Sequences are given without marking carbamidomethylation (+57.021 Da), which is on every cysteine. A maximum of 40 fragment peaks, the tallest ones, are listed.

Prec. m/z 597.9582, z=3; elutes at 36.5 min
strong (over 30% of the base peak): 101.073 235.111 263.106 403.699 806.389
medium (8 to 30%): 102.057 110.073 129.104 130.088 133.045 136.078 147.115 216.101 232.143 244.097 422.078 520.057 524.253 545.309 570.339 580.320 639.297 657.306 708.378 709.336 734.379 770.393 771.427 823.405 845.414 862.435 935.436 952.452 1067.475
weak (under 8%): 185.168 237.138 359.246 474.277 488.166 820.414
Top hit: ELHYNLCQSNSEVAK
Certainty: good
Not ruled out: none close
Formula: C75H118N22O27S | Precursor mass error: +15.1 ppm | Explained intensity: 28% | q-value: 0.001 | Protein match: Pyrroline-5-carboxylate reductase (proC, A0AAW9JUV1) | Taxon: Carnobacterium maltaromaticum
Fragment assignments: 101.073: imm Q; 129.104: y1-H2O; 147.115: y1; 734.379: y7; 133.045: imm C(cam); 770.393: b6; 136.078: imm Y; 657.306: b5; 110.073: imm H; 102.057: a1; 862.435: y8; 130.088: y1-NH3; 639.297: b5-H2O; 845.414: y8-NH3

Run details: Sample conditions: material: bacterial cells; medium: meat simulation medium; time: exponential growth phase. Enzyme: trypsin. Acquired on Q Exactive HF-X with HCD.